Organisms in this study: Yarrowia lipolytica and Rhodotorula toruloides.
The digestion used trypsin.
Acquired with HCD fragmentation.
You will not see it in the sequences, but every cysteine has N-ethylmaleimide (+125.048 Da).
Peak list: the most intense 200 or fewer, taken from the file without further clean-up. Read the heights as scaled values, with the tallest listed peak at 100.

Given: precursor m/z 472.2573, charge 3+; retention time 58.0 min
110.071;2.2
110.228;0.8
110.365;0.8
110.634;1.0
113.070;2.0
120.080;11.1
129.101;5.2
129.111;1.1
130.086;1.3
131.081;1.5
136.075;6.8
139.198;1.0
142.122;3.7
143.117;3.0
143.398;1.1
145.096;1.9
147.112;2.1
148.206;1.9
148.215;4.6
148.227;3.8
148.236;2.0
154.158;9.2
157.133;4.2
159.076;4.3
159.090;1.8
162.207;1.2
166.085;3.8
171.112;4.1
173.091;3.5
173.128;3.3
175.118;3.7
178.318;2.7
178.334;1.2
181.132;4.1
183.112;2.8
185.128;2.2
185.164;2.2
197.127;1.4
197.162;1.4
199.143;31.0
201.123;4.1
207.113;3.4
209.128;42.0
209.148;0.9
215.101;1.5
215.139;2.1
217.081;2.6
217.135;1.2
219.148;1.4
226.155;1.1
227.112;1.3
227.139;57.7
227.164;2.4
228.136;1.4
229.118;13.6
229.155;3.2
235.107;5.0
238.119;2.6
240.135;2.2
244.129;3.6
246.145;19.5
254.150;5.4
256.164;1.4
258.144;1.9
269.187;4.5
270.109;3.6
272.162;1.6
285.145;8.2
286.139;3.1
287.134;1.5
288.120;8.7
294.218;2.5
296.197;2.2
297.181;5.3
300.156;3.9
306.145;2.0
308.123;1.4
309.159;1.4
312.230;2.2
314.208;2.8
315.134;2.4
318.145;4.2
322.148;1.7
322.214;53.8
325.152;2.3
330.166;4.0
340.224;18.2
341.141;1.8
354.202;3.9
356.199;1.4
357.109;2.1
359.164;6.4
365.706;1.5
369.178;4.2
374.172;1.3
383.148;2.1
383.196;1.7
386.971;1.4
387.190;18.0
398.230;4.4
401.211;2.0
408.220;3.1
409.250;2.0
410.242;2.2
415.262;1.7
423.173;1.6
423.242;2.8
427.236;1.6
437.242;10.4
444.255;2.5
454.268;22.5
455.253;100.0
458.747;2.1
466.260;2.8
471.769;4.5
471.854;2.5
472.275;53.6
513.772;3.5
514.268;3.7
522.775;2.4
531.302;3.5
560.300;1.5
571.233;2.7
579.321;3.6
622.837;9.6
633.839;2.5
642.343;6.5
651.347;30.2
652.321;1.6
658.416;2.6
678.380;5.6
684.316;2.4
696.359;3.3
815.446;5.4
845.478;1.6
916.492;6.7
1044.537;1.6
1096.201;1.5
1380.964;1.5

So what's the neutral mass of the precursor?
1413.750 Da; that is (m/z − 1.00728) times 3.

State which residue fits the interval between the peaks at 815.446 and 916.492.
The gap comes to 101.046. The residue that fits is threonine (T), residue mass 101.048.

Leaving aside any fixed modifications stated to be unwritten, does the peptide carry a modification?
No modifications to list.

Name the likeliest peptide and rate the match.
LGSIQTHFWAVR
Certainty: high, 99%

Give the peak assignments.
imm. H	110.07
imm. F	120.08
a2	143.12
imm. W	159.09
b2	171.11
y1	175.12
b3-18	240.14
b3	258.14
y6(2+)	408.22
y7(2+)	458.75
prec-18(3+)	466.26
y8-18(2+)	513.77
y4-17	514.27
y8(2+)	522.78
y4	531.30
y9(2+)	579.32
y10(2+)	622.84
y11-18(2+)	642.34
y11(2+)	651.35
y5	678.38
y6	815.45
y7	916.49
y8	1044.54

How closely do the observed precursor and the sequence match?
Referenced to the computed m/z of 472.2578, the error is -1.2 ppm.

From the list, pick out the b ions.
b2 and b3.